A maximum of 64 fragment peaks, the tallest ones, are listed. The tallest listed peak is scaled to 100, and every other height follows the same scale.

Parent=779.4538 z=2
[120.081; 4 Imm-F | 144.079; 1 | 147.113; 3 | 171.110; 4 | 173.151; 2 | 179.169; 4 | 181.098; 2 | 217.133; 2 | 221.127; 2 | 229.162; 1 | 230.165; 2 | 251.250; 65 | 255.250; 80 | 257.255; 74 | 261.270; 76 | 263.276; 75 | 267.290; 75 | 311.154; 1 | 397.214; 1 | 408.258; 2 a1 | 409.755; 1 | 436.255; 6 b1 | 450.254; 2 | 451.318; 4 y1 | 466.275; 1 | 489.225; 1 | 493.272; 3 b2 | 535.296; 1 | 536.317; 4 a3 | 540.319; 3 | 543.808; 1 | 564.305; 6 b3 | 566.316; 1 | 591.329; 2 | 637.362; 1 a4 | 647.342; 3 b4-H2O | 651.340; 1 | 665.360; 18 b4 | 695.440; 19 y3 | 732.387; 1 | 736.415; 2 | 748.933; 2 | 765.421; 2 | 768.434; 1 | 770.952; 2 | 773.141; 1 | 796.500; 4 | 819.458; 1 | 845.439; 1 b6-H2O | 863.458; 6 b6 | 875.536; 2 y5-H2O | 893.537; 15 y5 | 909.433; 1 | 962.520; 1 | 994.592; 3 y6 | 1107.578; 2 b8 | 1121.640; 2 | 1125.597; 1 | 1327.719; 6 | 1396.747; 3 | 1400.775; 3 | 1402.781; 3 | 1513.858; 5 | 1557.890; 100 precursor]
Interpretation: [+304.2071]-MGATPTPFK[+304.2071] (high, 90%)
Elemental formula: C59[13C]14H118N12[15N]4O18S
Calculated monoisotopic mass: 1556.8882 Da
Mass error: +3.1 ppm
Matched intensity: 28%
Bonds covered: 6 of 8
Observed mass: 1556.893 Da
Stretches of unproven order: P5-T6, P7-F8

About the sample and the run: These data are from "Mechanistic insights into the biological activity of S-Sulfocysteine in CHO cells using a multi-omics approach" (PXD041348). Organism: Cricetulus griseus. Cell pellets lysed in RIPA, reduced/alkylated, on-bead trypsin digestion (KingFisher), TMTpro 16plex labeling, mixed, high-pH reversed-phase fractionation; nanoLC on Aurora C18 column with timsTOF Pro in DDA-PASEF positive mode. Sample details: run type: fraction series; strain: CHO-K1 GS; material: cells; extract: tryptic peptides, high pH reversed-phase fraction; fraction: fraction 4. The protease used was trypsin. The data come from timsTOF Pro.